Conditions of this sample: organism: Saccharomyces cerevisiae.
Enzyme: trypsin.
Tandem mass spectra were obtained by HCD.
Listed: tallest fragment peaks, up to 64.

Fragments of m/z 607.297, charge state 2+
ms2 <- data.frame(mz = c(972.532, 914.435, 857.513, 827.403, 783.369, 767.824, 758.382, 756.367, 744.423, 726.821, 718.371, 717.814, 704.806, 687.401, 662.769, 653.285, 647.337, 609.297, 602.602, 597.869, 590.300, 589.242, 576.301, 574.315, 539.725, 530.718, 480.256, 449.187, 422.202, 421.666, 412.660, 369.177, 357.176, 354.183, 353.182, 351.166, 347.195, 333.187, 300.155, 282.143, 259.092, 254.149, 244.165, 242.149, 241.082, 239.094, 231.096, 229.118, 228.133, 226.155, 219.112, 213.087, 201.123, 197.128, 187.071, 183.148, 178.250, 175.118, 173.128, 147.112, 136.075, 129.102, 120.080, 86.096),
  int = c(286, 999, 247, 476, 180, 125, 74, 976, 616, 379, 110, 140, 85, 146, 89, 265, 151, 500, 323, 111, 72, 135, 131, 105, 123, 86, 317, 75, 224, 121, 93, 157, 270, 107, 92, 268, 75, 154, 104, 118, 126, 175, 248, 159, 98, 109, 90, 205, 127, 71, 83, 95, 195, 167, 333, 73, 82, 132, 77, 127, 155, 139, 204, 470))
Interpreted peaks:
86.096,L/I immonium
120.080,F immonium
175.118,y1
187.071,b2
282.143,b3-H2O
300.155,b3
333.187,y3
369.177,b4-H2O
480.256,y4
609.297,y5
756.367,y6
827.403,y7
914.435,y8
Plausible peptides: {"EGLSAFEFASR": "high"}
Modifications: none | Theoretical neutral mass: 1212.5775 Da | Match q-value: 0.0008 | Neutral mass: 1212.579 Da
Likely interfering peptide: GALDIGINLAEK/2 at m/z 607.34, with y1 147.112, b3 242.149, y3 347.195, b4 357.176, y5 574.315, y6 687.401, y7 744.423, y8 857.513, y9 972.532